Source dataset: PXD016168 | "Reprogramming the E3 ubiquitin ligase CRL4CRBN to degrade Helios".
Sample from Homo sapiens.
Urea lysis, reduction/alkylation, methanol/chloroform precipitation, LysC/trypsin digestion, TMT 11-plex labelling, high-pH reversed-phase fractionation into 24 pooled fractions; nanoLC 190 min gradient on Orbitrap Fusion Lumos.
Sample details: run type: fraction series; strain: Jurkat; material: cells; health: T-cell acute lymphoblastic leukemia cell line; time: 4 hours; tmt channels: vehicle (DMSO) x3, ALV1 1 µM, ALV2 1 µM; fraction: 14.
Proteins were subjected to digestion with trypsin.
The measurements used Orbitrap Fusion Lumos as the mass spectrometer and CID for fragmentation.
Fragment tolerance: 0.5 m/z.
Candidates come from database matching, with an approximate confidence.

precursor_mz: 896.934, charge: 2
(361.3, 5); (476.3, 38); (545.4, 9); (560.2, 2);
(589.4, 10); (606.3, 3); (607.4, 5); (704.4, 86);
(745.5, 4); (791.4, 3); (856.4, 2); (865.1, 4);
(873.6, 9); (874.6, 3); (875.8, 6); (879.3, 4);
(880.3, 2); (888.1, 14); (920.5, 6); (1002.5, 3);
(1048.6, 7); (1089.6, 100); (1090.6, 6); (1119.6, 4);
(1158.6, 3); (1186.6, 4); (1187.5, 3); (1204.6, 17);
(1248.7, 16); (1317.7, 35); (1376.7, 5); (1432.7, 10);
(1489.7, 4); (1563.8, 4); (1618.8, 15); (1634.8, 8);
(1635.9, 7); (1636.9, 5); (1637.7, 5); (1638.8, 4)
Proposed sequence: [+229.1629]-MDLN[+0.9840]SEQAEQLER - firm
Modifications: a TMT 6/10/11-plex tag on the N-terminus and deamidation on N4
Elemental formula: C70[13C]4H122N19[15N]O29S
Bond coverage: 12 of 12
From protein: Protein FAM98B (FAM98B, Q52LJ0)
Species: Homo sapiens
Order not fixed by the main ion series: none
Peaks accounted for: y4 at 545.4 | y6 at 745.5 | y7 at 873.6 | y8 at 1002.5 | y9 at 1089.6 | y10 at 1204.6 | y11 at 1317.7 | y12 at 1432.7 | b1 at 361.3 | b2 at 476.3 | b3 at 589.4 | b4 at 704.4 | b5 at 791.4 | b6 at 920.5 | b7 at 1048.6 | b8 at 1119.6 | b9 at 1248.7 | b10 at 1376.7 | b11 at 1489.7 | b12 at 1618.8 | y7-NH3 at 856.4 | y10-H2O at 1186.6 | parent-H2O++ at 888.1 | y7 M+1 at 874.6 | y9 M+1 at 1090.6